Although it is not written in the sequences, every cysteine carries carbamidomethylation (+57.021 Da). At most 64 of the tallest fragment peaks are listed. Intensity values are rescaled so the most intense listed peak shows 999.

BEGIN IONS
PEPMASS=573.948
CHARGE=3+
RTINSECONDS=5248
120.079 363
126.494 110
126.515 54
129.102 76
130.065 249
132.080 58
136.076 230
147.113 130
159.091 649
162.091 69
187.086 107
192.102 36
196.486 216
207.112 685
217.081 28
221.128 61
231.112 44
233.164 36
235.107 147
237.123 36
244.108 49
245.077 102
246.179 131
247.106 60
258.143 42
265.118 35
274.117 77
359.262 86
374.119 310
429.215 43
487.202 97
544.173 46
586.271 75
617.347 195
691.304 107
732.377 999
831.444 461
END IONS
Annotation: 147.113 is y1, 246.179 is y2, 359.262 is y3, 617.347 is y5, 732.377 is y6, 831.444 is y7, 235.107 is b2, 129.102 is y1-H2O, 207.112 is a2, 217.081 is DE-CO internal, 237.123 is YT-CO internal, 244.108 is GW internal, 245.077 is DE internal, 247.106 is YT-H2O internal, 265.118 is YT internal, 374.119 is DEE internal, 487.202 is DEEL internal, 120.079 is F immonium, 136.076 is Y immonium, 159.091 is W immonium
Interpretation: SFYTFGWVDEELVK, probability 0.99
Chemical formula: C83H114N16O24; Monoisotopic mass: 1718.8192 Da; Explained intensity: 77%; Bond coverage: 7 of 13; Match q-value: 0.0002

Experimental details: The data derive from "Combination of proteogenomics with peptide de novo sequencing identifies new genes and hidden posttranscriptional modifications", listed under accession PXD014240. The origin of the sample is Sordaria macrospora. Conditions of this sample: strain: R19027 (wild type); genotype: wild type; genome: PRJNA391581; material: mycelium; time: 7 days; medium: BMM liquid medium; method: trypsin digestion, pH 8. The digestion used trypsin.